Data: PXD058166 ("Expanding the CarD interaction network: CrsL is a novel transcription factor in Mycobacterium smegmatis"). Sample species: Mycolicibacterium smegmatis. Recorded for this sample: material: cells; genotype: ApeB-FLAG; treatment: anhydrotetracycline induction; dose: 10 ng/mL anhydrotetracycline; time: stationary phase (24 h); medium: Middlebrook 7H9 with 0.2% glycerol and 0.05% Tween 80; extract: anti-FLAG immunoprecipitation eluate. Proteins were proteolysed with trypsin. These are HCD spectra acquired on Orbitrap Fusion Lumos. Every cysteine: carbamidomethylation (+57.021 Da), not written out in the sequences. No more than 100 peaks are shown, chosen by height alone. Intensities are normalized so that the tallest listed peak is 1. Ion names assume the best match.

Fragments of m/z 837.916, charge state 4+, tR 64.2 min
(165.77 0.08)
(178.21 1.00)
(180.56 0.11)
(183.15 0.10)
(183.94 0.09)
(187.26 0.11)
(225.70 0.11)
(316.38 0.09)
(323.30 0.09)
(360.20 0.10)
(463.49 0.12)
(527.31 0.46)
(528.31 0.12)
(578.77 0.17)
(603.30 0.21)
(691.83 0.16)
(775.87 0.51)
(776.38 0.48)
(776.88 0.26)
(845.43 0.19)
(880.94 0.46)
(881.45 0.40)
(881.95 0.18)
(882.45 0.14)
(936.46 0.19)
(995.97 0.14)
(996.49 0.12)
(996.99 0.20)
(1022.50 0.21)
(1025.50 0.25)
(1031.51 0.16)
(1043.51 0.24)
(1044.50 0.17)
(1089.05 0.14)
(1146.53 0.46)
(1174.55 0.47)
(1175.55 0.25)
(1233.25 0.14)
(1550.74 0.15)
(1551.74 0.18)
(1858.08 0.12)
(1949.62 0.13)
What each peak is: 360.20 -> y3 +QGR; 603.30 -> y5 +GW; 845.43 -> y7 +EI; 1146.53 -> y9 +WD; 691.83 -> y11^2 +HV; 1550.74 -> y13 +PA; 775.87 -> y13^2; 880.94 -> y15^2 +PI; 1031.51 -> y18^2 +ATE; 527.31 -> b4; 1043.51 -> b9; 1174.55 -> b10 +M; 936.46 -> y16-18^2; 1022.50 -> y18-18^2; 1025.50 -> b9-18; 578.77 -> b10-18^2; 528.31 -> b4 13C; 776.38 -> y13^2 13C; 776.88 -> y13^2 13C2; 881.45 -> y15^2 13C; 881.95 -> y15^2 13C2; 882.45 -> y15^2 13C3; 1044.50 -> b9 13C; 1175.55 -> b10 13C; 1551.74 -> y13 13C
Top candidate: RAWLPMNSSMIATEPIPAHVWDEIGWQGR (prob. 0.90)
Modifications: none | Elemental formula: C151H226N42O41S2 | Calculated monoisotopic mass: 3347.6332 Da | Bond coverage: 11 of 28 | Measured neutral mass: 3347.635 Da